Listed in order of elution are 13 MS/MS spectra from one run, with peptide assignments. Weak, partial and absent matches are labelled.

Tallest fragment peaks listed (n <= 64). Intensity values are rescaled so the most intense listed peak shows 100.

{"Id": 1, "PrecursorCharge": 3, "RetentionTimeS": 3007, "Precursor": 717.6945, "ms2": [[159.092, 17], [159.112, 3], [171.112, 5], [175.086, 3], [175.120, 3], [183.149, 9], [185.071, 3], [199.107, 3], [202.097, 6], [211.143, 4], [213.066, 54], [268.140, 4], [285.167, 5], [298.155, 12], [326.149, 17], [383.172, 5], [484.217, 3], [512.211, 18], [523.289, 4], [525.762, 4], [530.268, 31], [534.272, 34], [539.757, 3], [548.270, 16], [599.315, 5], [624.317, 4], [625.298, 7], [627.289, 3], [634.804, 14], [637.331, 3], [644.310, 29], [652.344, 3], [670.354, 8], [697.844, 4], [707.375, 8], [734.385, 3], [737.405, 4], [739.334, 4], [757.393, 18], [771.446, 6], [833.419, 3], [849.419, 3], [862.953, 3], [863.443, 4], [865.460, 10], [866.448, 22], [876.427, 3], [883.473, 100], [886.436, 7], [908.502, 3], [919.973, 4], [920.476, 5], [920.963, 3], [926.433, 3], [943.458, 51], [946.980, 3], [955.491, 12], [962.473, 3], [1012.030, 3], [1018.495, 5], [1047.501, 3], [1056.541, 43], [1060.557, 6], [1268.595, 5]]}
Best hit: unassigned
Precursor neutral mass: 2150.062 Da

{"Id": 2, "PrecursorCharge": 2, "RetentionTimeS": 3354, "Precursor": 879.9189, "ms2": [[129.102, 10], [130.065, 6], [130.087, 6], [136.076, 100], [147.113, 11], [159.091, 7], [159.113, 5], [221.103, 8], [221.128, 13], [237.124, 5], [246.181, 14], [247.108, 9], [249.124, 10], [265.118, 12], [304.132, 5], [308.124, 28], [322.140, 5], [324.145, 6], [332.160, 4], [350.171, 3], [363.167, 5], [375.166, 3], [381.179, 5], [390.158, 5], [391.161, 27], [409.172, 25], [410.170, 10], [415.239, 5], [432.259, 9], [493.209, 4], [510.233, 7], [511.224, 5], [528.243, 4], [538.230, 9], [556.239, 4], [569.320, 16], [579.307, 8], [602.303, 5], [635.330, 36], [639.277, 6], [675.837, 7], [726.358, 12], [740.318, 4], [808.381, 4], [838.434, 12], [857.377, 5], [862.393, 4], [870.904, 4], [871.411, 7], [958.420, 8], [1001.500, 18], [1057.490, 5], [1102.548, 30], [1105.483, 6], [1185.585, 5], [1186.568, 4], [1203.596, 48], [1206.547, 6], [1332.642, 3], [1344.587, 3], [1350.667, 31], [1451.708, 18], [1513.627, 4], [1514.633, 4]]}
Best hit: SGYTLTSYWMHWVK (very likely, 90%)
Calculated mass: 1757.8236 Da
Error: -0.2 ppm
Precursor neutral mass: 1757.823 Da
Residues whose order the peaks leave open: S1-Y3, L5-M10
Identified fragments: 147.113 y1, 246.181 y2, 432.259 y3, 569.320 y4, 1350.667 y10, 675.837 y10 2+, 1451.708 y11, 726.358 y11 2+, 308.124 b3, 409.172 b4, 129.102 y1-H2O, 130.087 y1-NH3, 415.239 y3-NH3, 391.161 b4-H2O, 381.179 a4, 871.411 p-NH3 2+, 237.124 YT-CO internal, 247.108 YT-H2O internal, 265.118 YT internal, 304.132 GYT-H2O internal, 322.140 GYT internal, 324.145 HW internal, 538.230 TSYW internal, 136.076 imm(Y), 159.091 imm(W)

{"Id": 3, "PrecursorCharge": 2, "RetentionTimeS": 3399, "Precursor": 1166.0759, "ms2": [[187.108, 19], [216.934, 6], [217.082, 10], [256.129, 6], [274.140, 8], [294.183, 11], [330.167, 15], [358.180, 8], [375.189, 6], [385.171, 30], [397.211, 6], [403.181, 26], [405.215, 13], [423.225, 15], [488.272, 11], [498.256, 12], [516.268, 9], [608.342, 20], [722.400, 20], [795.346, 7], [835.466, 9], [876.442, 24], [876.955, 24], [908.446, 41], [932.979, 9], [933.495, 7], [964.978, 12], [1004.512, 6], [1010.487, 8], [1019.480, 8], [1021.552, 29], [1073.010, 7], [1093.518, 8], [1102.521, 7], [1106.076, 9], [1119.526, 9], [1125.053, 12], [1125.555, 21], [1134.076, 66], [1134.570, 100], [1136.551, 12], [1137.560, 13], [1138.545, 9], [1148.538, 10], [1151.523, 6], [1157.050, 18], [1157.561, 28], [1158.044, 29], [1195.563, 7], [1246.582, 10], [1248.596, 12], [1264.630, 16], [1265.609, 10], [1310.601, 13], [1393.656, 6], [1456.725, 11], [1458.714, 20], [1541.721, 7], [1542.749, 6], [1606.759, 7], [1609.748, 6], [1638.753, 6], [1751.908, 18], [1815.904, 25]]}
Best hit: SVSELPIM(+15.99)H(+57.02)QDWLNGKEFK (toss-up, 55%) or SVSELPIM(+15.99)HQD(+57.02)WLNGKEFK (long shot, 15%)
Localization is not certain.
Precursor neutral mass: 2330.137 Da
Identified fragments (first sequence): 294.183 y2, 423.225 y3, 608.342 y5, 835.466 y7, 1021.552 y8, 1136.551 y9, 1264.630 y10, 1458.714 y11, 1815.904 y14, 908.446 y14 2+, 964.978 y15 2+, 1073.010 y17 2+, 187.108 b2, 274.140 b3, 403.181 b4, 516.268 b5, 1195.563 b10, 1310.601 b11, 1609.748 b13, 1019.480 b17 2+, 405.215 y3-H2O, 1004.512 y8-NH3, 1119.526 y9-NH3, 876.442 y14-CH4SO 2+, 256.129 b3-H2O, 385.171 b4-H2O, 498.256 b5-H2O, 1010.487 b17-H2O 2+, 375.189 a4, 488.272 a5, 1134.076 p-CH4SO 2+, 1157.050 p-H2O 2+, 1157.561 p-NH3 2+, 217.082 SE internal, 330.167 SEL internal, 358.180 PIM(+15.99) internal, 795.346 PIM(+15.99)H(+57.02)QD internal, 1134.570 p-CH4SO 2+ 13C, 1137.560 y9 13C

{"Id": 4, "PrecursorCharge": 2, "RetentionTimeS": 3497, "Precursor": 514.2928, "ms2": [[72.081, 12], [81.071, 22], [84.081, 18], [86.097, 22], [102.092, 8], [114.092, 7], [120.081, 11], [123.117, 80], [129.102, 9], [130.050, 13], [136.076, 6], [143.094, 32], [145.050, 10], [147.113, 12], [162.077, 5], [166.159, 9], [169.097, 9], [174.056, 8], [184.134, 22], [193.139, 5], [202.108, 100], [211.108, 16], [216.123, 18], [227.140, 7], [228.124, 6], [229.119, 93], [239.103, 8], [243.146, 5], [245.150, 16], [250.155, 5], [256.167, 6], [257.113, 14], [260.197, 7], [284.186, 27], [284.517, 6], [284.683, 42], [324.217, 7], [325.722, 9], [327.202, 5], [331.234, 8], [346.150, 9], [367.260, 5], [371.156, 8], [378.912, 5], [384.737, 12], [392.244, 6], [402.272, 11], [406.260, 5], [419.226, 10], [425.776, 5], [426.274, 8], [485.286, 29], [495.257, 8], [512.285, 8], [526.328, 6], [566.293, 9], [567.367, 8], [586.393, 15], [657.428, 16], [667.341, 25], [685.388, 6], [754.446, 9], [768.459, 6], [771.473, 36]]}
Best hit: (+42.01)-DVNAAIAAIK (likely, 65%)
Precursor neutral mass: 1026.571 Da
Identified fragments: 147.113 y1, 260.197 y2, 331.234 y3, 402.272 y4, 586.393 y6, 657.428 y7, 771.473 y8, 257.113 b2, 371.156 b3, 129.102 y1-H2O, 754.446 y8-NH3, 239.103 b2-H2O, 130.050 a1, 229.119 a2, 256.167 AAI internal, 327.202 AAIA internal, 72.081 imm(V), 84.081 imm(K-NH3), 86.097 imm(L/I)

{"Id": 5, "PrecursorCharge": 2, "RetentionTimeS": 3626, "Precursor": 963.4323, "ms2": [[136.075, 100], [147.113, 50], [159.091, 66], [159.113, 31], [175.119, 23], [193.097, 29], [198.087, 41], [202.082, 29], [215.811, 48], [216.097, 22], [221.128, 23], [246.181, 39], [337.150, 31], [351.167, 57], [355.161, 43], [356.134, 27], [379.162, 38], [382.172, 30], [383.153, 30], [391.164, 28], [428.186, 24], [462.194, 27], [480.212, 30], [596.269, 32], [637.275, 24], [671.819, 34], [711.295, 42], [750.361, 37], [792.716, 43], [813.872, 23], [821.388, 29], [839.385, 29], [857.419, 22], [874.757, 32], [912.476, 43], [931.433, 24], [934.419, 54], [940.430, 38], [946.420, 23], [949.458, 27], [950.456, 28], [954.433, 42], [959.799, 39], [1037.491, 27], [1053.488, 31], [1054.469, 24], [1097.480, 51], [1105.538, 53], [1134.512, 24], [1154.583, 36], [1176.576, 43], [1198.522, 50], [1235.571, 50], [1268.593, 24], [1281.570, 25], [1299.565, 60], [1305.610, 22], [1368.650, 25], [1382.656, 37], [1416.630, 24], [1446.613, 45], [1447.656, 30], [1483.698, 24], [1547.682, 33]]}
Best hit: ASGYTFTTYWM(+15.99)HW(+31.99)VK (toss-up, 45%) or ASGYTFTTYW(+31.99)M(+15.99)HWVK (toss-up, 40%)
Localization is not certain.
Precursor neutral mass: 1924.850 Da
Identified fragments (first sequence): 147.113 y1, 246.181 y2, 934.419 y6, 1097.480 y7, 1198.522 y8, 1299.565 y9, 1547.682 y11, 216.097 b3, 379.162 b4, 480.212 b5, 1235.571 y9-CH4SO, 1281.570 y9-H2O, 1382.656 y10-CH4SO, 1483.698 y11-CH4SO, 198.087 b3-H2O, 462.194 b5-H2O, 351.167 a4, 931.433 p-CH4SO 2+, 954.433 p-H2O 2+, 136.075 imm(Y), 159.091 imm(W)

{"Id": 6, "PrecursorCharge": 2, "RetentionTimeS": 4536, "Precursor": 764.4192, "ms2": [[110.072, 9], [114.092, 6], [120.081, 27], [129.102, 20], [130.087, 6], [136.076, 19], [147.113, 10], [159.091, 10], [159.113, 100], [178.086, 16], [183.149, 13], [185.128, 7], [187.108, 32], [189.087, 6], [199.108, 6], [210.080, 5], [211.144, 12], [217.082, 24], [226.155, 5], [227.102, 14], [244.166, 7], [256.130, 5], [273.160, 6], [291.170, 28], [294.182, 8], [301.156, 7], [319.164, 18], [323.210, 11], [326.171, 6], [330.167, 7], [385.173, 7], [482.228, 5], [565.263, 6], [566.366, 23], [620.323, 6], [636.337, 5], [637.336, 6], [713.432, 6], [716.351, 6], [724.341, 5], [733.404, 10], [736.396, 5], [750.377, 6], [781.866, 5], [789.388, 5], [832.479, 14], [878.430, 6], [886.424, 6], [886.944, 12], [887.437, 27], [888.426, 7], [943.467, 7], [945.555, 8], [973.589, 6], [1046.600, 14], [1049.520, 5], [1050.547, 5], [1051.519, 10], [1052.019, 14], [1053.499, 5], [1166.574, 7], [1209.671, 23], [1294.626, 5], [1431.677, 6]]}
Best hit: (+42.01)-YLYTLVITDKEK (likely, 75%)
Precursor neutral mass: 1526.824 Da
Identified fragments: 147.113 y1, 620.323 y5, 733.404 y6, 832.479 y7, 945.555 y8, 1046.600 y9, 1209.671 y10, 319.164 b2, 482.228 b3, 129.102 y1-H2O, 130.087 y1-NH3, 301.156 b2-H2O, 565.263 b4-H2O, 178.086 a1, 291.170 a2, 330.167 ITD internal, 136.076 imm(Y)

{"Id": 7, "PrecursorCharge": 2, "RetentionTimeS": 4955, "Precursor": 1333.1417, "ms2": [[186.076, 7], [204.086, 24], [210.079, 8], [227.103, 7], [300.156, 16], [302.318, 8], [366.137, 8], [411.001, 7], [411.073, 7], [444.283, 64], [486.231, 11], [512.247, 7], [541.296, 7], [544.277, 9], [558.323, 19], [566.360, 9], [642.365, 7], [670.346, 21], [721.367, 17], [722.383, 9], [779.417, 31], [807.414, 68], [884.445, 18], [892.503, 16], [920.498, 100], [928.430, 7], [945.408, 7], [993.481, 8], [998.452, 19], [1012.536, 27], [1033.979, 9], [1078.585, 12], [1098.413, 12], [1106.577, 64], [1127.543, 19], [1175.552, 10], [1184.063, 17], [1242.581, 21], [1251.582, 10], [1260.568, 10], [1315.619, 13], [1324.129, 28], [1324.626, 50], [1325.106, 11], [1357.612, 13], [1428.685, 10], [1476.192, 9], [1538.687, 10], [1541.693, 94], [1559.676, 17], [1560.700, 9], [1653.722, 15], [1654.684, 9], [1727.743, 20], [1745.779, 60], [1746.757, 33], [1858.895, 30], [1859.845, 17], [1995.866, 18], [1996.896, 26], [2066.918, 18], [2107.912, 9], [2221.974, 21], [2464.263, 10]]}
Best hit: no reliable match
Precursor neutral mass: 2664.269 Da

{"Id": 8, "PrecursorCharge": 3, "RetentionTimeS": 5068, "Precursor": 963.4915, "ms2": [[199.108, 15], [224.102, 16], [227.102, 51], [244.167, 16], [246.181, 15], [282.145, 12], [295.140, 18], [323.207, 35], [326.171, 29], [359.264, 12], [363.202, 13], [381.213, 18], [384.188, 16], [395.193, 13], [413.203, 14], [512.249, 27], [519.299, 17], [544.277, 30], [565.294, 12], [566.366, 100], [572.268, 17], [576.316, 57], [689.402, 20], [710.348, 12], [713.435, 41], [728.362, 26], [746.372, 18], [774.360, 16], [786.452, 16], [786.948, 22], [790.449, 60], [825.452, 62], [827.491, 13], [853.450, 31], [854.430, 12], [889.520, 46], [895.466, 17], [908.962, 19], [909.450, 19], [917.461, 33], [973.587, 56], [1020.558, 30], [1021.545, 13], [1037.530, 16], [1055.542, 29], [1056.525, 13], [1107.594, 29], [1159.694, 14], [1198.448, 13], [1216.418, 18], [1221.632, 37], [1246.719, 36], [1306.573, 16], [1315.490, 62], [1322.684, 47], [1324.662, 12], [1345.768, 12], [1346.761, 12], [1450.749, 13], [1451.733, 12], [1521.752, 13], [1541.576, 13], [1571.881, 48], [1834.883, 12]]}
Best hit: no reliable match
Precursor neutral mass: 2887.453 Da

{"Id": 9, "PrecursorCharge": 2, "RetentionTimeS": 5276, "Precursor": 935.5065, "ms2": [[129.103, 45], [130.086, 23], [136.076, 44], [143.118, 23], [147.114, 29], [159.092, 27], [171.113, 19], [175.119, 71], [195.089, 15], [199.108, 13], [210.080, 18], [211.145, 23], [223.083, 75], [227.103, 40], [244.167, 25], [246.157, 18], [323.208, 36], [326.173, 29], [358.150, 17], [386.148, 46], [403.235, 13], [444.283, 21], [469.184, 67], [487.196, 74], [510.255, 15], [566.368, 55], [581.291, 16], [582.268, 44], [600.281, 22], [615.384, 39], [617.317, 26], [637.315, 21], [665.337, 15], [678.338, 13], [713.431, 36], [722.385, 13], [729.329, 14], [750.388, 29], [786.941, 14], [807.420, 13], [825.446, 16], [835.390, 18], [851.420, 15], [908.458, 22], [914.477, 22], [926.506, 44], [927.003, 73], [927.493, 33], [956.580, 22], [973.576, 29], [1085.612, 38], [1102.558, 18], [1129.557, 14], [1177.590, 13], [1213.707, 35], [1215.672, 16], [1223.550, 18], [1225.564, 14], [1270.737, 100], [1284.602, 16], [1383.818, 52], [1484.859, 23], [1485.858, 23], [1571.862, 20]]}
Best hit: (+27.99)-GHYTIGKEIIDLVLDR (very likely, 90%)
Calculated mass: 1868.9996 Da
Error: -0.6 ppm
Precursor neutral mass: 1868.998 Da
Residues whose order the peaks leave open: G1-H2, I9-D11, L12-V13, L14-D15
Identified fragments: 175.119 y1, 403.235 y3, 615.384 y5, 956.580 y8, 1085.612 y9, 1213.707 y10, 1270.737 y11, 1383.818 y12, 1484.859 y13, 223.083 b2, 386.148 b3, 487.196 b4, 600.281 b5, 469.184 b4-H2O, 582.268 b5-H2O, 195.089 a2, 358.150 a3, 926.506 p-H2O 2+, 927.003 p-NH3 2+, 143.118 IG-CO internal, 171.113 IG internal, 136.076 imm(Y), 1485.858 y13 13C

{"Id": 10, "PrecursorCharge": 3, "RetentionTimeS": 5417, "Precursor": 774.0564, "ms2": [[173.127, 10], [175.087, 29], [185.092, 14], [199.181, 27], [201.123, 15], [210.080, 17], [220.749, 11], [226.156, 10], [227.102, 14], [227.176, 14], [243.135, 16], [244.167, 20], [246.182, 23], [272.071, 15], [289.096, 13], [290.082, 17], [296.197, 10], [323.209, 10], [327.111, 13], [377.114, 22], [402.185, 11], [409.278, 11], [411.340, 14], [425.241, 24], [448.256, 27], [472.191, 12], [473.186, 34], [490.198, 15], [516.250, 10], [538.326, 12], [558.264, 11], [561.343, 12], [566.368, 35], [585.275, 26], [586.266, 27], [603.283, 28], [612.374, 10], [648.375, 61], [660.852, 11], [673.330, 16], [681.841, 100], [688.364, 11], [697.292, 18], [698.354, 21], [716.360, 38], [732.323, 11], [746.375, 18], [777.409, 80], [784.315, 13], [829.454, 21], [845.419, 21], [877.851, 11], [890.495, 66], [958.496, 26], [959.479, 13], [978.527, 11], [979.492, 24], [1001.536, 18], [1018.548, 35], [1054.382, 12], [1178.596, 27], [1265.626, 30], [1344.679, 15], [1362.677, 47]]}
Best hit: LLC(+57.02)ESLLEPGC(+57.02)QLESLW(+31.99)IK (long shot, 30%)
Precursor neutral mass: 2319.147 Da
Identified fragments: 1265.626 y10, 1362.677 y11, 681.841 y11 2+, 227.176 b2, 516.250 b4, 603.283 b5, 829.454 b7, 958.496 b8, 1344.679 y11-H2O, 673.330 y11-NH3 2+, 585.275 b5-H2O, 698.354 b6-H2O, 199.181 a2, 377.114 C(+57.02)ES internal, 402.185 C(+57.02)QL internal, 490.198 LC(+57.02)ES internal

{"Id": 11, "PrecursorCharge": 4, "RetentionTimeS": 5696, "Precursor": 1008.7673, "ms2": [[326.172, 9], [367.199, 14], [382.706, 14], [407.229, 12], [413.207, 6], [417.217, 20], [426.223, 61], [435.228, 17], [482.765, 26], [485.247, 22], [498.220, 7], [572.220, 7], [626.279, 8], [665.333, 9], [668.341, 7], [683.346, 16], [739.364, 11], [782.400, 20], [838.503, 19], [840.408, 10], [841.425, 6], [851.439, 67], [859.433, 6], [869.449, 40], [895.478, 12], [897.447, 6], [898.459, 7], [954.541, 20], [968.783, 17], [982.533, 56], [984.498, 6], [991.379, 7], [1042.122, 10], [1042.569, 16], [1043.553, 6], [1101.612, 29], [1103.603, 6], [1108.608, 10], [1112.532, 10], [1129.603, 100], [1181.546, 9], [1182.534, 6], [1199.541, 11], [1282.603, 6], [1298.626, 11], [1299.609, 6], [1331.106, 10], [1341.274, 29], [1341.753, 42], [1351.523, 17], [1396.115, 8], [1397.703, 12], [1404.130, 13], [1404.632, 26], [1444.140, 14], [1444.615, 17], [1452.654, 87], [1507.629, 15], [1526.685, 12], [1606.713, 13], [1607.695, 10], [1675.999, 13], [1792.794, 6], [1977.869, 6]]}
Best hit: no confident match
Precursor neutral mass: 4031.040 Da

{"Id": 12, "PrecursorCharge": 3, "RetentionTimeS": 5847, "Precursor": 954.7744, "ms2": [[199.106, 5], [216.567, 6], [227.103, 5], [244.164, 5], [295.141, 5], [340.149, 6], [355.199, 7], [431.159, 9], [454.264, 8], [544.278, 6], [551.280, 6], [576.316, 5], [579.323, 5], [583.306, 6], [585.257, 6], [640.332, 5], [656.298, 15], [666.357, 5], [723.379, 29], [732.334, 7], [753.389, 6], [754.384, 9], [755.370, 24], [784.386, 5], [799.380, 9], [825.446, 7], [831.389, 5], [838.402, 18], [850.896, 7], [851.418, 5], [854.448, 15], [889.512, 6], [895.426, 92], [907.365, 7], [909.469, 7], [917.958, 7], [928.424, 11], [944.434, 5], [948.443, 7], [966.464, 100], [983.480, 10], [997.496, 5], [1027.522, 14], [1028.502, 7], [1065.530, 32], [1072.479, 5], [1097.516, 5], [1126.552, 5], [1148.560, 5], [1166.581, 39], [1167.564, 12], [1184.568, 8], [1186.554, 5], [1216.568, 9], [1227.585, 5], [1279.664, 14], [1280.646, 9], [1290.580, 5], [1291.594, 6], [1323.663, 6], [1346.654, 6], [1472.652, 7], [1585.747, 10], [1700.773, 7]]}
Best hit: (+42.01)-IC(+57.02)DPGLTSFEPEALGNLVEGM(+15.99)DFHR (long shot, 35%)
Precursor neutral mass: 2861.301 Da
Identified fragments: 907.365 y7, 1290.580 y11, 1700.773 y15, 850.896 y15 2+, 1216.568 y22 2+, 431.159 b3, 1585.747 y14-H2O, 1184.568 y22-CH4SO 2+, 1291.594 y11 13C

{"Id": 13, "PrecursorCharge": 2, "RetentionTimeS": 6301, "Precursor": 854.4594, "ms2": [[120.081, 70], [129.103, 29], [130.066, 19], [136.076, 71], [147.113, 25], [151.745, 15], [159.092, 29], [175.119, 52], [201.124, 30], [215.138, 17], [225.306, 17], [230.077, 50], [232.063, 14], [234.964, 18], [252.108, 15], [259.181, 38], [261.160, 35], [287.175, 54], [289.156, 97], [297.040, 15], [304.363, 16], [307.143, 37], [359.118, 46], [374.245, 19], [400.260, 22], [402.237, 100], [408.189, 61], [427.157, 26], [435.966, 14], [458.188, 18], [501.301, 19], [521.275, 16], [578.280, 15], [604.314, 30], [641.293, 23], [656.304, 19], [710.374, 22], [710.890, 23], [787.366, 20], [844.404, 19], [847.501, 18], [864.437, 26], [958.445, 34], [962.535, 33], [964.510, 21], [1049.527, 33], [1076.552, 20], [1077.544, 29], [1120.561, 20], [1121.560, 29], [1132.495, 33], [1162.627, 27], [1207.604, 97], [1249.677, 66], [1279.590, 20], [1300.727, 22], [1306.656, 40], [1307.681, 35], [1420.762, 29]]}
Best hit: (+27.99)-FLLVSAGDRVTITC(+57.02)K (likely, 80%)
Precursor neutral mass: 1706.904 Da
Identified fragments: 147.113 y1, 307.143 y2, 408.189 y3, 521.275 y4, 1049.527 y9, 1120.561 y10, 1207.604 y11, 604.314 y11 2+, 1306.656 y12, 710.374 y13 2+, 289.156 b2, 402.237 b3, 501.301 b4, 1300.727 b12, 129.103 y1-H2O, 261.160 a2, 374.245 a3, 120.081 imm(F)

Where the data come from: The sample originates from Mus musculus. Brain homogenate TRAP with anti-GFP magnetic beads after bead and IgG pre-clearing, KCl washes, Laemmli elution, SDS-PAGE single gel slice, in-gel trypsin/Lys-C digestion, label-free LC-MS/MS on Q Exactive HF-X. The protein sample was treated with trypsin for digestion. Precursors were fragmented using HCD.